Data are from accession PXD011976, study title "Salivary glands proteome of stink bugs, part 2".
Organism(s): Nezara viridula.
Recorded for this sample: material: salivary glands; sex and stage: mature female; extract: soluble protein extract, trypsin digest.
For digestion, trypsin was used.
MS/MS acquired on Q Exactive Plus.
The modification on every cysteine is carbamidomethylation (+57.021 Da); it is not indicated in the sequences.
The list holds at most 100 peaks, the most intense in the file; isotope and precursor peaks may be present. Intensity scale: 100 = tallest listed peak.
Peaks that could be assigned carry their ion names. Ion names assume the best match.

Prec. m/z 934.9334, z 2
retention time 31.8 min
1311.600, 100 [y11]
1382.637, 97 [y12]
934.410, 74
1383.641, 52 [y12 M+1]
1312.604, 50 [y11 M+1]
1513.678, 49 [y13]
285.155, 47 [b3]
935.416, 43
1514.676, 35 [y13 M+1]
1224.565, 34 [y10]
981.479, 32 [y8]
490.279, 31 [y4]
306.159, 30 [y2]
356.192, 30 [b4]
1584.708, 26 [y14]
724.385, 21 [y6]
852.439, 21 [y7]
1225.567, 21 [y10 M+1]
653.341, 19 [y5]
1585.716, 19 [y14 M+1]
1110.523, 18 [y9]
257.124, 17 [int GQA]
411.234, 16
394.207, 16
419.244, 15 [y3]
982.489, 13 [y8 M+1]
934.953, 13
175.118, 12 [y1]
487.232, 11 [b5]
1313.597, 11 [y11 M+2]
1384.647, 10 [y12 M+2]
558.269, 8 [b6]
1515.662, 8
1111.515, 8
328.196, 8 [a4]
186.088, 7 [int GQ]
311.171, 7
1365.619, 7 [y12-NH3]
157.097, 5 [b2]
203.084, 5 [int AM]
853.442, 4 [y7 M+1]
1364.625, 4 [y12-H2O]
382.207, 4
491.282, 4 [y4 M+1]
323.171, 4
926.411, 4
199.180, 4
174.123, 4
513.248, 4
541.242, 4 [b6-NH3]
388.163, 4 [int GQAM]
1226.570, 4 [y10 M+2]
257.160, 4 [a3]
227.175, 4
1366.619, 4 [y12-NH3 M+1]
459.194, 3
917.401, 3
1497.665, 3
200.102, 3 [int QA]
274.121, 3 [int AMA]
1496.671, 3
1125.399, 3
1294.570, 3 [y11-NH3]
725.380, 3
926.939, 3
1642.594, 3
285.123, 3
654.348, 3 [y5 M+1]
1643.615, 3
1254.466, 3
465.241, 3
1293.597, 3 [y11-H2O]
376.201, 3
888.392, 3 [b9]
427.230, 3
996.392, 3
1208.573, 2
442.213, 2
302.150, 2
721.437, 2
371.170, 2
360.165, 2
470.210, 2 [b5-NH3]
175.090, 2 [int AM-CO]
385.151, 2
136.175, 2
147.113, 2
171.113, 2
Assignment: VGQAMASNEEQAYAIMR
Confidence: 99%
Modified residues: none | Theoretical neutral mass: 1867.8557 Da | Mass error: -1.8 ppm | Bonds covered: 15 of 16 | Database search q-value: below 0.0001 | Neutral mass: 1867.852 Da